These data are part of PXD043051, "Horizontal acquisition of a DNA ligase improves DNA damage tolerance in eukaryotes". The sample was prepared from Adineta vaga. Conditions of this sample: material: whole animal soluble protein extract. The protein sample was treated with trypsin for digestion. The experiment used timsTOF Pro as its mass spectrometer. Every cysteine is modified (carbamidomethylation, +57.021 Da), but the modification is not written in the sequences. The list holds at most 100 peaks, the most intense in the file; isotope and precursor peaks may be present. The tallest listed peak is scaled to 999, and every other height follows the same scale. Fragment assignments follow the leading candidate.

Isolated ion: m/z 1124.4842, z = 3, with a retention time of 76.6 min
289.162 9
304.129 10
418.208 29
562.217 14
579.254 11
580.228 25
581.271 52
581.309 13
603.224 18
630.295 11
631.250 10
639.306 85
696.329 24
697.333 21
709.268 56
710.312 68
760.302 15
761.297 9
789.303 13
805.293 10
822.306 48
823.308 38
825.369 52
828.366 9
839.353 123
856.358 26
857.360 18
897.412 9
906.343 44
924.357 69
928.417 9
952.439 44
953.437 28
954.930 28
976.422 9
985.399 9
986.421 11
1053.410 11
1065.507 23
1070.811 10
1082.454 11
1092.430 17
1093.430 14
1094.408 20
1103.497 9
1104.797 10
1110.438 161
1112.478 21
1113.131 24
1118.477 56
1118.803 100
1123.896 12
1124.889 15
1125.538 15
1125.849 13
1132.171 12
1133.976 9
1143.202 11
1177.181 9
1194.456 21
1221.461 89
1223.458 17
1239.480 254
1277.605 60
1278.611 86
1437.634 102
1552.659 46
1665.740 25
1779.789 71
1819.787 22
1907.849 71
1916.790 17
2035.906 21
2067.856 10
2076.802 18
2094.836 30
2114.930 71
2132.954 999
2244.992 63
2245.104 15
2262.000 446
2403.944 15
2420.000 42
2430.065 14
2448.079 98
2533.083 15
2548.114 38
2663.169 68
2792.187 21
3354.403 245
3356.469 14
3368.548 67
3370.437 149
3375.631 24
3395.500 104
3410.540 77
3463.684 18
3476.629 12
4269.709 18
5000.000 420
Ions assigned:
289.162	y2
418.208	y3
581.271	y4
710.312	y5
839.353	y6
952.439	y7
1277.605	y10
639.306	y10++
1437.634	y11
1552.659	y12
1665.740	y13
1779.789	y14
1907.849	y15
2035.906	y16
2132.954	y17
2262.000	y18
2448.079	y19
2663.169	y21
580.228	b5
709.268	b6
924.357	b8
1110.438	b9
1239.480	b10
1819.787	b15
2094.836	b17
2420.000	b20
2533.083	b21
630.295	y10-H2O++
2114.930	y17-H2O
2244.992	y18-NH3
2430.065	y19-H2O
304.129	b3-H2O
562.217	b5-H2O
805.293	b7-H2O
906.343	b8-H2O
1092.430	b9-H2O
1221.461	b10-H2O
1916.790	b16-H2O
1118.477	precursor-H2O+++
696.329	internal PQQNLD
697.333	internal PQQNLD 13C
953.437	y7 13C
1093.430	b9-H2O 13C
1118.803	precursor-H2O+++ 13C
1278.611	y10 13C
Call: GYTEEENTWEPQQNLDCPDLIEEYENR
Reliability: confident, 99%
Mods: only the fixed ones | Error: +3.0 ppm | Backbone bonds with an ion: 18 of 26 | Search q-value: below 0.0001 | Observed mass: 3370.431 Da